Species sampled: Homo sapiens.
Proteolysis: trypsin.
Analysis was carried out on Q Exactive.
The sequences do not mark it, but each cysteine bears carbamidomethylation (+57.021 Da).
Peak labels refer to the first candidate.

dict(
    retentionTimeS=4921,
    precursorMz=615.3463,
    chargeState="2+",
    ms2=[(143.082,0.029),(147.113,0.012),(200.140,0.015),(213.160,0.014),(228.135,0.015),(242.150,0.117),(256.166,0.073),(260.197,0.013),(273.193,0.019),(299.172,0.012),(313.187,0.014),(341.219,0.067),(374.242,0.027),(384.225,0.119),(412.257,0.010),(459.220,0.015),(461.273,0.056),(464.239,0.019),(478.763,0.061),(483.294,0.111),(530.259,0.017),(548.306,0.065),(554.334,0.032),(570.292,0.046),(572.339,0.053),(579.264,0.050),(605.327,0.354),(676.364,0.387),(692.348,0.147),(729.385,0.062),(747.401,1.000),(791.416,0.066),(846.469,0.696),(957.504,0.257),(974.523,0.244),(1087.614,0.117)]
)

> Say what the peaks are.
  147.113 y1 +K
  260.197 y2 +L
  374.242 y3 +N
  461.273 y4 +S
  548.306 y5 +S
  605.327 y6 +G
  676.364 y7 +A
  747.401 y8 +A
  846.469 y9 +V
  974.523 y10 +Q
  1087.614 y11 +I
  143.082 b1 +[+43.0058]-V
  256.166 b2 +I
  384.225 b3 +Q
  483.294 b4 +V
  554.334 b5 +A
  729.385 y8-H2O
  957.504 y10-NH3
  478.763 y10-H2O(2+)
  200.140 internal-QV-CO
  228.135 internal-QV
  242.150 internal-IQ
  299.172 internal-QVA
  341.219 internal-IQV
  412.257 internal-IQVA

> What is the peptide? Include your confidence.
[+43.0058]-VIQVAAGSSNLK (probable, 85%)